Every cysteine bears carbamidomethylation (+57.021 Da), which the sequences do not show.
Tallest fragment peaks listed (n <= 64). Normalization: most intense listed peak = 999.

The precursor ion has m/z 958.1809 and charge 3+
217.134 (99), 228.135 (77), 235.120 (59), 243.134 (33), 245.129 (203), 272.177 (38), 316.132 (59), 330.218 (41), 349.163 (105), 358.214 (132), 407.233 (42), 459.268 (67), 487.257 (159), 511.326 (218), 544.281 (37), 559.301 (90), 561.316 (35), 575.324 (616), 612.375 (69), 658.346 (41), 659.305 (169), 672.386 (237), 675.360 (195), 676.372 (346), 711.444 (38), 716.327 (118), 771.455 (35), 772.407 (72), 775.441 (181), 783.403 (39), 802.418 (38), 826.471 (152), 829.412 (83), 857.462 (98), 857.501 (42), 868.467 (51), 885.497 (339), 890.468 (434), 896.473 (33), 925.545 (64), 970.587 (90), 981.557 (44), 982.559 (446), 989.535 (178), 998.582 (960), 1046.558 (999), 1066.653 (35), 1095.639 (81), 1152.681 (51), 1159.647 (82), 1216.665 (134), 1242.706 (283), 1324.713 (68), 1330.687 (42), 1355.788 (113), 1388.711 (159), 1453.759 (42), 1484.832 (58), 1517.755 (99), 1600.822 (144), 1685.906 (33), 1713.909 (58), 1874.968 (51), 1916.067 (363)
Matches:
* INVPHNPIIPFIEGDGIGVDVTPAM[Oxidation]LK (99%)
Chemical formula: C131H210N32O38S | Precursor mass error: +0.1 ppm | Bonds covered: 19 of 26 | Measured neutral mass: 2871.521 Da
Peak assignments: 217.134 [int(PF-CO)]; 228.135 [b2]; 235.120 [int(PH)]; 243.134 [int(IE)]; 245.129 [int(PF)]; 316.132 [int(PAM[Oxidation])]; 349.163 [int(PHN)]; 358.214 [int(IPF)]; 407.233 [y3]; 487.257 [int(PFIE)]; 511.326 [y5-CH4SO]; 544.281 [int(PFIEG)]; 559.301 [int(PHNPI)]; 561.316 [b5]; 575.324 [y5]; 612.375 [y6-CH4SO]; 659.305 [int(PFIEGD)]; 672.386 [int(PHNPII)]; 675.360 [b6]; 676.372 [y6]; 711.444 [y7-CH4SO]; 772.407 [b7]; 775.441 [y7]; 826.471 [y8-CH4SO]; 857.462 [b16²⁺]; 857.501 [a8]; 868.467 [b8-NH3]; 885.497 [b8]; 890.468 [y8]; 925.545 [y9-CH4SO]; 970.587 [a9]; 981.557 [b9-NH3]; 982.559 [y10-CH4SO]; 989.535 [y9]; 998.582 [b9]; 1046.558 [y10]; 1095.639 [b10]; 1159.647 [y11]; 1216.665 [y12]; 1242.706 [b11]; 1324.713 [y14-CH4SO]; 1355.788 [b12]; 1388.711 [y14]; 1453.759 [y15-CH4SO]; 1484.832 [b13]; 1517.755 [y15]; 1685.906 [a16]; 1713.909 [b16]; 1874.968 [y18]

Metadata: Material from Enterobacter cloacae was analysed. Conditions of this sample: strain: ATCC 23355; material: cell lysate; extract: streptavidin enrichment of click-labelled proteins. Proteolysis was carried out with trypsin. Tandem mass spectra were obtained on Q Exactive Plus. Fragment peaks have been charge-reduced to 1+ wherever their charge could be determined.